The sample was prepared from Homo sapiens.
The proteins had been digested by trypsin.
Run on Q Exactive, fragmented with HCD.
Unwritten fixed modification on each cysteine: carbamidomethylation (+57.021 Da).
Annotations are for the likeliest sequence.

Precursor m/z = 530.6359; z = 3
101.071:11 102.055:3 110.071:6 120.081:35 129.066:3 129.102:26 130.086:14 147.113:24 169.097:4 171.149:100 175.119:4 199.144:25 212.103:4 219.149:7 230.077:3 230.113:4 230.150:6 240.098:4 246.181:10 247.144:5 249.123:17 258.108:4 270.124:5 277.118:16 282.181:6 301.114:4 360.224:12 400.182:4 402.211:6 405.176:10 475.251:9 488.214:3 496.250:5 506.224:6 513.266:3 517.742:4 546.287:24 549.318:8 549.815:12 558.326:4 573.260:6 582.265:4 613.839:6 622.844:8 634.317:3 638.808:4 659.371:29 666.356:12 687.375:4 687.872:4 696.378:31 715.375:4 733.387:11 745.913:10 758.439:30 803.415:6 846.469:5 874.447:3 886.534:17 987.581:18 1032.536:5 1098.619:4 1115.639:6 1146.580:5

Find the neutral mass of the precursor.
Take the m/z, subtract 1.00728, multiply what remains by 3, and you get 1588.886 Da.

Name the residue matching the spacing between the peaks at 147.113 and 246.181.
The residue mass of valine (V) is 99.068, which matches the gap of 99.068.

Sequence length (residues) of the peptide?
Peptide length = 14 residues.

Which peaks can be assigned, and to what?
147.113 [y1], 246.181 [y2], 360.224 [y3], 546.287 [y5], 659.371 [y6], 758.439 [y7], 886.534 [y8], 987.581 [y9], 622.844 [y11++], 696.378 [y12++], 745.913 [y13++], 199.144 [b2], 475.251 [b4], 1115.639 [b10], 558.326 [b10++], 129.102 [y1-H2O], 130.086 [y1-NH3], 613.839 [y11-H2O++], 687.375 [y12-H2O++], 687.872 [y12-NH3++], 1098.619 [b10-NH3], 549.318 [b10-H2O++], 549.815 [b10-NH3++], 171.149 [a2], 212.103 [int(QT-H2O)], 219.149 [int(VF-CO)], 230.077 [int(DN)], 230.113 [int(QT)], 230.150 [int(TK)], 240.098 [int(EQ-H2O)], 247.144 [int(VF)], 249.123 [int(FE-CO)], 258.108 [int(EQ)], 277.118 [int(FE)], 301.114 [int(ADN)], 400.182 [int(ADNV)], 405.176 [int(FEQ)], 506.224 [int(FEQT)], 101.071 [imm. Q], 102.055 [imm. E], 120.081 [imm. F]

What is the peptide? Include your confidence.
VVFEQTKVIADNVK, very strong
Likely co-fragmented peptide: EWIECAHGIGYTR, 3+, precursor 531.25. Ions: 175.119 [y1], 496.250 [y4], 666.356 [y6], 803.415 [y7], 874.447 [y8]